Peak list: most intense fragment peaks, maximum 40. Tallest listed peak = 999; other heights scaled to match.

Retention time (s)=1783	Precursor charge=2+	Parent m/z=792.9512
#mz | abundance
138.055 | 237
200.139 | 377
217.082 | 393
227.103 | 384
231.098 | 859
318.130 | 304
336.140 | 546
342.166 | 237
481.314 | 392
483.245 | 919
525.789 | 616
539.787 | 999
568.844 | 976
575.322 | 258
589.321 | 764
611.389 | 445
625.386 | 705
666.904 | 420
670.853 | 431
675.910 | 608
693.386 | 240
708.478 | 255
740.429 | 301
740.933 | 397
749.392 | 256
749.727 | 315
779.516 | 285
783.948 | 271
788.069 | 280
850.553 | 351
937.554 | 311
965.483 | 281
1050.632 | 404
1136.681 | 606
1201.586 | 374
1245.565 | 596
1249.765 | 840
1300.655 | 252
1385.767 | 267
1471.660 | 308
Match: KAPALKVAASQAITES
Assignment confidence: 99%
Molecular formula: C69H121N19O23; Mass error: -0.3 ppm; Matched intensity: 52%; Cleavages seen: 9 of 15; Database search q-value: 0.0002; Source protein: LIM zinc-binding domain-containing protein (LOC112288995, A9SHN8); Location: 176-191; Protein's organism: Physcomitrium patens; Neutral mass: 1583.888 Da; Stretches of unproven order: K1-A2, P3-L5, K6-V7, S10-A12
Peaks accounted for: 200.139: b2 | 217.082: y2-18 | 231.098: TE internal | 318.130: y3-18 | 336.140: y3 | 481.314: b5 | 568.844: b12^2+ | 625.386: b13^2+ | 666.904: b14-18^2+ | 675.910: b14^2+ | 693.386: y14^2+ | 708.478: b7 | 740.429: b15^2+ | 740.933: b15^2+ isotope | 779.516: b8 | 783.948: p-18^2+ | 850.553: b9 | 1136.681: b12 | 1249.765: b13 | 1385.767: y14

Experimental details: The analysed material came from Physcomitrium patens. Digestion enzyme: none used. MS instrument: Q Exactive HF | fragmentation: HCD.